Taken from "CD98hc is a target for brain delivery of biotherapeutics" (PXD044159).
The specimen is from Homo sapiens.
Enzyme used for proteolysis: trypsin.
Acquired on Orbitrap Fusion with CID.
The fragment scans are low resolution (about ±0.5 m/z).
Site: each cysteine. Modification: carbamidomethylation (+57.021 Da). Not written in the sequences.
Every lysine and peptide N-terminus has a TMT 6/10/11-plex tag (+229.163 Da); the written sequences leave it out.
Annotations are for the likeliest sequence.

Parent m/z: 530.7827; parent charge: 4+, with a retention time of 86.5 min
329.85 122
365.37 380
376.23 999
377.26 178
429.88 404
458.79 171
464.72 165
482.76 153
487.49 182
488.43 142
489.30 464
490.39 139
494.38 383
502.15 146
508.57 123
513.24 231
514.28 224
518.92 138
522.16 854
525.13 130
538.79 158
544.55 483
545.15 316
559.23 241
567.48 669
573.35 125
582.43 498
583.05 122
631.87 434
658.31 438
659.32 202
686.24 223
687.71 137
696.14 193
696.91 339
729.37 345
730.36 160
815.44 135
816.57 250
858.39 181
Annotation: y1 +K 376.23, y2 +L 489.30, y7^2 567.48, y8^2 +E 631.87, y9^2 +E 696.14, b3 +LTD 559.23, b4 +V 658.31, b5 +A 729.37, b6 +E 858.39, b7^2 +E 494.38, b12^2 816.57, b10-H2O^2 686.24, y1+i 377.26, y2+i 490.39, b4+i 659.32, b5+i 730.36
Putative peptide: LTDVAEECQNNQLK (very high)
Mods: only the fixed ones
Formula: C83[13C]8H152N22[15N]2O31S
Monoisotopic mass: 2119.0985 Da
Precursor mass error: +1.5 ppm
Intensity explained: 48%
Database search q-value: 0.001
Protein match: 1-phosphatidylinositol 4,5-bisphosphate phosphodiesterase beta-1 (PLCB1, Q9NQ66)
Neutral mass: 2119.102 Da
Order not fixed by the main ion series: L1-D3, C8-Q12